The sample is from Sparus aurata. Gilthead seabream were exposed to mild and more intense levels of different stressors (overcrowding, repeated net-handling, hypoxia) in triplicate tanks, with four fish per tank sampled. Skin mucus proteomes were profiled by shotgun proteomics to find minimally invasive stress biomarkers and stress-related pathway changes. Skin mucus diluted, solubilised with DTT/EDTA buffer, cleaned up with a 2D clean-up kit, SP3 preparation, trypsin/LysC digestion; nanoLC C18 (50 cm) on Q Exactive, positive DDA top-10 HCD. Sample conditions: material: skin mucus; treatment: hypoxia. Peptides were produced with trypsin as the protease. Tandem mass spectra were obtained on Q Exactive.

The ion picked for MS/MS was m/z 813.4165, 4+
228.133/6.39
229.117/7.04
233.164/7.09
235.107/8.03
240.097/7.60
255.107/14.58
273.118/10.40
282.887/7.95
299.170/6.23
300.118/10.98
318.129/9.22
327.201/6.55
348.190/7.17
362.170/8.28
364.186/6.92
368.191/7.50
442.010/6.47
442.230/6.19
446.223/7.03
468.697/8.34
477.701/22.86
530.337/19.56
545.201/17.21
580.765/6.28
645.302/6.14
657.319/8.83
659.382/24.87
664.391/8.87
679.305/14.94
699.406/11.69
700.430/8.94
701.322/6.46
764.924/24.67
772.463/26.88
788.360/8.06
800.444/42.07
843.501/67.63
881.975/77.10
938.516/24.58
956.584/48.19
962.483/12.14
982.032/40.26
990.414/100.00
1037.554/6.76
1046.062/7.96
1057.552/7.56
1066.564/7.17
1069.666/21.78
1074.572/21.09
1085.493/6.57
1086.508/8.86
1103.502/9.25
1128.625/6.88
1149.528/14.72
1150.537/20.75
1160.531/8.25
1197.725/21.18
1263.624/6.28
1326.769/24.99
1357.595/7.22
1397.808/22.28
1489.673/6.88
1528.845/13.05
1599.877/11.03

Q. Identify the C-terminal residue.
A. Lysine, symbol K.

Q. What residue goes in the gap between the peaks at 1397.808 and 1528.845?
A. The gap is 131.037, which matches methionine (M), residue mass 131.040.

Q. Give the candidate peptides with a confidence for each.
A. {"(ac)-STSKPNMSDLGQSLYAMAEQLIALENRLK": "99%"}

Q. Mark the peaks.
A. 229.117 -> DL internal; 235.107 -> YA internal; 255.107 -> GQS-H2O internal; 273.118 -> GQS internal; 299.170 -> LGQ internal; 300.118 -> b3-H2O; 318.129 -> b3; 348.190 -> LYA internal; 364.186 -> SLY internal; 442.230 -> AEQL internal; 446.223 -> b4; 530.337 -> y4; 545.201 -> PNMSD internal; 580.765 -> b11(2+); 657.319 -> b6; 659.382 -> y5; 679.305 -> b13-H2O(2+); 699.406 -> y12(2+); 764.924 -> y13(2+); 772.463 -> y6; 788.360 -> b7; 800.444 -> y14(2+); 843.501 -> y7; 881.975 -> y15(2+); 938.516 -> y16(2+); 956.584 -> y8; 982.032 -> y17(2+); 990.414 -> b9; 1037.554 -> y18-NH3(2+); 1046.062 -> y18(2+); 1069.666 -> y9; 1074.572 -> y19(2+); 1085.493 -> b10-H2O; 1103.502 -> b10; 1160.531 -> b11; 1197.725 -> y10; 1326.769 -> y11; 1357.595 -> b13-H2O; 1397.808 -> y12; 1528.845 -> y13; 1599.877 -> y14

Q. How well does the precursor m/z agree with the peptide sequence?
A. m/z calculated: 813.4166. Resulting error: -0.1 ppm.

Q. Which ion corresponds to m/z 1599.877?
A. m/z: 1599.877 | Ion: y14 | Description: the last 14 residues (AMAEQLIALENRLK), charge 1+

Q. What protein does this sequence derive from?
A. Complement C1q-like protein 4 (LOC115589657, A0A671W0R3), residues 2 to 30.

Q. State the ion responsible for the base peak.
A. Peak m/z 990.414 -> b9: the first 9 residues (STSKPNMSD), charge 1+.